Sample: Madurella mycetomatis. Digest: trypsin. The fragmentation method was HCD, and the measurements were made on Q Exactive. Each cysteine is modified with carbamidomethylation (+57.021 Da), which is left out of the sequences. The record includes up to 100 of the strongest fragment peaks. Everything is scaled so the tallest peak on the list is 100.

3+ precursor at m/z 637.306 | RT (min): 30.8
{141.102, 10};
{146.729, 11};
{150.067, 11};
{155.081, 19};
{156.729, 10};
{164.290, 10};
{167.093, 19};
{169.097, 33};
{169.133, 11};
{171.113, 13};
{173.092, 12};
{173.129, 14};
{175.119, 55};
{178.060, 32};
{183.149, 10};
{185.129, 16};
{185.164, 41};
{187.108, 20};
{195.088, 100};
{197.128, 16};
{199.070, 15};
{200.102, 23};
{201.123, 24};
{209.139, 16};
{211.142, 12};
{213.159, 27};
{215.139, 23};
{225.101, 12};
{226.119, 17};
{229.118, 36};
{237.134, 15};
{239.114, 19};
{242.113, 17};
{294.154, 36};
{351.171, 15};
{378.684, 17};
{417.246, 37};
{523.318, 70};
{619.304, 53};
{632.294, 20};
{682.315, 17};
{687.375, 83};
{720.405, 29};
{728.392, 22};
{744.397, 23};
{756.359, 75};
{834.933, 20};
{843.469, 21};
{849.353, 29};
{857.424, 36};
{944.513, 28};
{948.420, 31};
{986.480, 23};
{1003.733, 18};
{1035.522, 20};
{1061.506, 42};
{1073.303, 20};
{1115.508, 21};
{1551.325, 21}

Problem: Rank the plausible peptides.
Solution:
1) GHVTSAELEMVHSDLER [almost certain, 99%]

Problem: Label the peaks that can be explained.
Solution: 175.12 -> y1, 417.25 -> y3, 619.30 -> y5, 756.36 -> y6, 378.68 -> y6^2, 986.48 -> y8, 1115.51 -> y9, 195.09 -> b2, 294.15 -> b3, 682.32 -> b7, 167.09 -> a2

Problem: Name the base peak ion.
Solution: Peak m/z 195.088 -> b2: the first 2 residues (GH), charge 1+.